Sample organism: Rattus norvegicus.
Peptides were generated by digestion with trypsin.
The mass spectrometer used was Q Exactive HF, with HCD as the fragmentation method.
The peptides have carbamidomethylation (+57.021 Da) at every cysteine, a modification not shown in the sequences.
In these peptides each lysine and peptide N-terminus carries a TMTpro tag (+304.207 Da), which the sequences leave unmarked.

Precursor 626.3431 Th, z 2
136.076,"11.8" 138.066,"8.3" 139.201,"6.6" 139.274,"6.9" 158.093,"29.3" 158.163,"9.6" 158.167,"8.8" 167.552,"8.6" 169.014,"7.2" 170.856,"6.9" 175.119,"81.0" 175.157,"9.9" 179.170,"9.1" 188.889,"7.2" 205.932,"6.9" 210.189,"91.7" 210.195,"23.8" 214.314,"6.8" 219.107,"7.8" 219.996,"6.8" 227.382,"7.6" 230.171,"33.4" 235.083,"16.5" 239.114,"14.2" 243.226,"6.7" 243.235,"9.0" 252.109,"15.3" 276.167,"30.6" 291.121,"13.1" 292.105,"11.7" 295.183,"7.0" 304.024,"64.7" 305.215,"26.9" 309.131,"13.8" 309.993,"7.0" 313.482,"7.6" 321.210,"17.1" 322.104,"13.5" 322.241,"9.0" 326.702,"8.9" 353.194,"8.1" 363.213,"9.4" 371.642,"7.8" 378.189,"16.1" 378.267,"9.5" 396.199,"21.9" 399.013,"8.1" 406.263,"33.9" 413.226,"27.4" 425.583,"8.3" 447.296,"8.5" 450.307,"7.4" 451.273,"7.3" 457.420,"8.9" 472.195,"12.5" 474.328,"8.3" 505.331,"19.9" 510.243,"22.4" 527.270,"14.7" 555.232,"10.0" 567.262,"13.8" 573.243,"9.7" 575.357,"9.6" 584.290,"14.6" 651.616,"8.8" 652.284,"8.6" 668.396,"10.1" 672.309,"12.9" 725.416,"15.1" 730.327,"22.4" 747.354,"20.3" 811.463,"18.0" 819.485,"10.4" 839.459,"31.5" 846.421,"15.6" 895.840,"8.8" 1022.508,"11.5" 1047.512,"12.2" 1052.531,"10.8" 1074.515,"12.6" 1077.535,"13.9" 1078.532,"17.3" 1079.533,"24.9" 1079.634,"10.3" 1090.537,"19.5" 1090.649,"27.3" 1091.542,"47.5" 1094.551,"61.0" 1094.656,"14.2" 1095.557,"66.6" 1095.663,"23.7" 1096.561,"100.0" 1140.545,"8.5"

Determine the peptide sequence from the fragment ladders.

The 2+ precursor at m/z 626.3431 corresponds to a neutral mass of 1250.672 Da.

y series from the C-terminal end, starting value H2O + H+ (19.018):
y1 175.119: +156.101 = R
y2 276.167: +101.048 = T
y3 413.226: +137.059 = H
y4 527.270: +114.044 = N
y5 584.290: +57.020 = G
y6 747.354: +163.064 = Y
y7 846.421: +99.067 = V
From the final y ion to the full peptide (MH+): 405.26 = T with the terminal +304.21

With a proton (1.007) as the starting point, the b ladder from the N-terminus reads:
b1 406.263: +405.256 = T with the terminal +304.21
b2 505.331: +99.068 = V
b3 668.396: +163.065 = Y
b4 725.416: +57.020 = G
b5 839.459: +114.043 = N
Subtract the last b ion from the whole peptide (MH+, less water): 394.21 = an unassigned stretch

The peptide matched here is TVYGNHTR; its mass is calculated as 1250.669 Da.

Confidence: 99%
Peaks accounted for: Imm-Y 136.076, y1-NH3+ 158.093, y1+ 175.119, y2+ 276.167, intact tag 305.215, internal GNH 309.131, a1+ 378.267, y3-NH3+ 396.199, b1+ 406.263, y3+ 413.226, internal YGNH 472.195, b2+ 505.331, y4-NH3+ 510.243, y4+ 527.270, y5-NH3+ 567.262, y5+ 584.290, b3+ 668.396, b4+ 725.416, y6-NH3+ 730.327, y6+ 747.354, a5+ 811.463, b5+ 839.459, y7+ 846.421